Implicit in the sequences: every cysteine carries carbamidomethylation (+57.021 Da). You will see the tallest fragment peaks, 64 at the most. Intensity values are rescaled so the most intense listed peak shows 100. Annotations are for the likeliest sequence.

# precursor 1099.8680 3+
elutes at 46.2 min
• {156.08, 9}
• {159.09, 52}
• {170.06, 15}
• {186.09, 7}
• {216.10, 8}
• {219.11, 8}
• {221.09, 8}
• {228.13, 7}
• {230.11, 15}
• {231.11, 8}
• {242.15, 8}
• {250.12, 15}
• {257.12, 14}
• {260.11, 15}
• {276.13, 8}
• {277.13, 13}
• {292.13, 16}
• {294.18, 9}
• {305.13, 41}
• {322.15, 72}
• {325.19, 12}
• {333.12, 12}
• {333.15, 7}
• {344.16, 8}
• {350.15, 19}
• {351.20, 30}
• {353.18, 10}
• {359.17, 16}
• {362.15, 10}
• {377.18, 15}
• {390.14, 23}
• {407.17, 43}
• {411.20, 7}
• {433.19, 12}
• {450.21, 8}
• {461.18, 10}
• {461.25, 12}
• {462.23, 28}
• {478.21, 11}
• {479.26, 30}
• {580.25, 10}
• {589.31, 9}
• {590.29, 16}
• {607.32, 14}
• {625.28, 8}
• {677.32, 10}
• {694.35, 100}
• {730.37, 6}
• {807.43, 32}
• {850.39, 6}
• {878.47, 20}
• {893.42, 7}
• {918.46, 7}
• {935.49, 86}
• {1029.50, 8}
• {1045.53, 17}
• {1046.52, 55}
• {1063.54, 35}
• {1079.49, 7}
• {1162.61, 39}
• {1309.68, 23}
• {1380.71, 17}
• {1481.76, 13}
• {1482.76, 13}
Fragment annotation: 159.09 = immonium W; 186.09 = int(QG); 216.10 = int(SQ); 219.11 = int(AF); 221.09 = int(YG); 228.13 = int(NL); 230.11 = int(TQ); 242.15 = int(QL); 257.12 = int(QQ); 276.13 = int(GAF); 292.13 = int(YGA); 294.18 = y(2); 322.15 = a(2); 333.15 = int(QGF); 344.16 = int(SQQ); 350.15 = b(2); 351.20 = y(3); 359.17 = int(FTQ-H2O); 377.18 = int(FTQ); 407.17 = b(3); 450.21 = a(4); 461.25 = y(4)-H2O; 462.23 = y(4)-NH3; 478.21 = b(4); 479.26 = y(4); 590.29 = y(5)-NH3; 607.32 = y(5); 625.28 = b(5); 677.32 = y(6)-NH3; 694.35 = y(6); 807.43 = y(7); 878.47 = y(8); 918.46 = y(9)-NH3; 935.49 = y(9); 1045.53 = y(10)-H2O; 1046.52 = y(10)-NH3; 1063.54 = y(10); 1079.49 = b(9)-NH3; 1162.61 = y(11); 1309.68 = y(12); 1380.71 = y(13); 1481.76 = y(14); 1482.76 = y(14) M+1
Hits:
1. WYGAFTQLEYSKDNLTAFVQGAISQQGFK (99%)
Mods: none | Calculated monoisotopic mass: 3296.6142 Da | Matched intensity: 79% | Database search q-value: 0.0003 | Protein's organism: Flavobacterium johnsoniae | Observed mass: 3296.582 Da | Order not shown by the fragments: W1-Y2, T6-L15, F28-K29

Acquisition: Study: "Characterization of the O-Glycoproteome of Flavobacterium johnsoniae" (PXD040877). The biological source of the sample is Flavobacterium johnsoniae UW101. Cleaved with trypsin. Instrument for these spectra: Orbitrap Fusion Lumos.